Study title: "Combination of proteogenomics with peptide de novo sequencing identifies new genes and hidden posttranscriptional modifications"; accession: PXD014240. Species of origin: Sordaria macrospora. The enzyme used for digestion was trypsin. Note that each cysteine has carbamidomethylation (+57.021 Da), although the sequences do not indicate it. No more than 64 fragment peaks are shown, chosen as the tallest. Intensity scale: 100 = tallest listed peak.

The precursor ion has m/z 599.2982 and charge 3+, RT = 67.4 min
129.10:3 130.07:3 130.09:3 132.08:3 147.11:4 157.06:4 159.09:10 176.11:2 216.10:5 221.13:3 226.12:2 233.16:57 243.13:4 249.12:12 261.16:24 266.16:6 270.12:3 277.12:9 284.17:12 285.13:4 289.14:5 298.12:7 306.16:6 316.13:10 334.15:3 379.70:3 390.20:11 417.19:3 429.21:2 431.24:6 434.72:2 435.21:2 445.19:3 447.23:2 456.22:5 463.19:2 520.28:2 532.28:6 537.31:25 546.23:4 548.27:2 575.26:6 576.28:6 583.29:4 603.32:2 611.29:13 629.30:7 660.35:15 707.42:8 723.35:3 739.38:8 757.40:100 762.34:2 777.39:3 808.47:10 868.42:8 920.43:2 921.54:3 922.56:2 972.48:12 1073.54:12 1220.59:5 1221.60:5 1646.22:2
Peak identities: y1 +K (147.11), y2 +H (284.17), y3 +F (431.24), y4 +T (532.28), y5 +A (603.32), y6 +G (660.35), y7 +P (757.40), y9 +SQ (972.48), y10 +T (1073.54), y11 +F (1220.59), b2 +FL (261.16), b3 +E (390.20), b4 +W (576.28), b5 +F (723.35), y1-H2O (129.10), y1-NH3 (130.09), y2-H2O (266.16), y7-H2O (739.38), y8-NH3 (868.42), y8-NH3++ (434.72), a2 (233.16), int SQ (216.10), int FT-CO (221.13), int QP (226.12), int LE (243.13), int FT (249.12), int FH (285.13), int EW-H2O (298.12), int WF-CO (306.16), int EW (316.13), int WF (334.15), int LEW (429.21), int EWF-H2O (445.19), int EWF (463.19), int PGATFH (611.29), imm. W (159.09), y11 isotope (1221.60)
Best match: FLEWFTSQPGATFHK
Est. probability: 99%
Mods: none
Theoretical neutral mass: 1794.8730 Da
Precursor mass error: -0.1 ppm
Matched intensity: 76%
Backbone bonds with an ion: 12 of 14
Species: Sordaria macrospora
Observed mass: 1794.873 Da
Order not shown by the fragments: F1-L2, S7-Q8